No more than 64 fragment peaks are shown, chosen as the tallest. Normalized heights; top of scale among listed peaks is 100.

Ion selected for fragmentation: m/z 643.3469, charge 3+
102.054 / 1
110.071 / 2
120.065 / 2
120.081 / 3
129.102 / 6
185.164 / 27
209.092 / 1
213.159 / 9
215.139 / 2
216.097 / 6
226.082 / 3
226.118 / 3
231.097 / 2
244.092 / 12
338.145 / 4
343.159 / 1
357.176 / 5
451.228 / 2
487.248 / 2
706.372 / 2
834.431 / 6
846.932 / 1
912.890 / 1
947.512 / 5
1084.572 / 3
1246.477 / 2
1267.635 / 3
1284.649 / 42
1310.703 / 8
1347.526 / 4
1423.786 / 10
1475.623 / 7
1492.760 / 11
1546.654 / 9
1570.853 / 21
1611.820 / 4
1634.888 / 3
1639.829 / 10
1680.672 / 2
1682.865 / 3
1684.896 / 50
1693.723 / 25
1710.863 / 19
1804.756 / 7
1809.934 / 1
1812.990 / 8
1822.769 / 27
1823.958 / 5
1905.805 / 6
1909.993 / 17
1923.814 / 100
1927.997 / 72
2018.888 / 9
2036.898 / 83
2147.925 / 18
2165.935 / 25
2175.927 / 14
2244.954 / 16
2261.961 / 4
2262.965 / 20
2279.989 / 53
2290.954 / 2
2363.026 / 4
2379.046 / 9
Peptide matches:
1. DKNFITAEELRRELPP | 0.90
Modified residues: none
Elemental formula: C85H138N24O27
Monoisotopic mass: 1927.0163 Da
Precursor mass error: +1.3 ppm
Explained intensity: 12%
Backbone bonds with an ion: 4 of 15
Protein: Alpha-actinin-4 (ACTN4, A5D7D1)
Neutral mass: 1927.019 Da
Labelled peaks: y(11) at 1310.703, y(12) at 1423.786, y(13) at 1570.853, y(14) at 1684.896, y(14)-NH3^2 at 834.431, b(2)-H2O at 226.118, b(8)-H2O^2 at 451.228, imm. E at 102.054, imm. F at 120.081
Likely also present: VSKTSYLLREGEEFAVT [z=3] - y(1) at 120.065, b(13) at 1492.760, b(14) at 1639.829, b(15) at 1710.863, b(16) at 1809.934

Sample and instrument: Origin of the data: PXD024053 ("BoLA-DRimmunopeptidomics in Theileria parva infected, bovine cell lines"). Source species: Bos taurus. The peptides were not produced by a protease digestion step.